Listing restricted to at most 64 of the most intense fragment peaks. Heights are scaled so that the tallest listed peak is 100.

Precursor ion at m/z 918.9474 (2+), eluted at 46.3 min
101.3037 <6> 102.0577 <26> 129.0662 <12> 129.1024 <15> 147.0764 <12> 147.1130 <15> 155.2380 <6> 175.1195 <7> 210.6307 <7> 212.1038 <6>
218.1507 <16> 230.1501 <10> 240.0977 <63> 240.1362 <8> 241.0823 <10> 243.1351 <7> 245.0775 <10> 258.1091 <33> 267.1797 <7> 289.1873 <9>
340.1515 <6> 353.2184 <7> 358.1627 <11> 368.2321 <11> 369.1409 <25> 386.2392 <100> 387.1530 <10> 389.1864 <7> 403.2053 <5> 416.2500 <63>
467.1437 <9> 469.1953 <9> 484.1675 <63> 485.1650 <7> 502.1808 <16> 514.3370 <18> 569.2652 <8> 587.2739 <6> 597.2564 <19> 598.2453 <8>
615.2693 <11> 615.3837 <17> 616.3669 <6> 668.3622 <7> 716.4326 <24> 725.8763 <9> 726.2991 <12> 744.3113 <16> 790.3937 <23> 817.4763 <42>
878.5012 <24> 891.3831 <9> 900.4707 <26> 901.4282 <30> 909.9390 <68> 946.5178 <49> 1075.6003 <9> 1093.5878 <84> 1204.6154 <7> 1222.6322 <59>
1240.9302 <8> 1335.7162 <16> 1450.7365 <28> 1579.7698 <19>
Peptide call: EQEDLEFETTTKPAAK
How sure: very high
Other contenders: n/a
Monoisotopic mass: 1835.8789 Da
Mass error: +0.7 ppm
Share of listed intensity explained: 76%
Organism: Marchantia polymorpha
Precursor neutral mass: 1835.880 Da
Peaks accounted for: 129.1024 y1-H2O; 147.1130 y1; 218.1507 y2; 230.1501 int TK; 240.0977 b2-H2O; 240.1362 int PAA; 241.0823 b2-NH3; 243.1351 int LE; 245.0775 int ED; 258.1091 b2; 289.1873 y3; 340.1515 int EDL-H2O; 358.1627 int EDL; 368.2321 y4-H2O; 369.1409 b3-H2O; 386.2392 y4; 387.1530 b3; 484.1675 b4-H2O; 502.1808 b4; 514.3370 y5; 597.2564 b5-H2O; 598.2453 b5-NH3; 615.2693 b5; 615.3837 y6; 668.3622 y12²⁺; 716.4326 y7; 725.8763 y13²⁺; 726.2991 b6-H2O; 744.3113 b6; 790.3937 y14²⁺; 817.4763 y8; 891.3831 b7; 909.9390 p-H2O²⁺; 946.5178 y9; 1093.5878 y10; 1204.6154 y11-H2O; 1222.6322 y11; 1335.7162 y12; 1450.7365 y13; 1579.7698 y14

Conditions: The sample was obtained from Marchantia polymorpha. Protease used: trypsin. Fragmentation: HCD; instrument: Q Exactive Plus.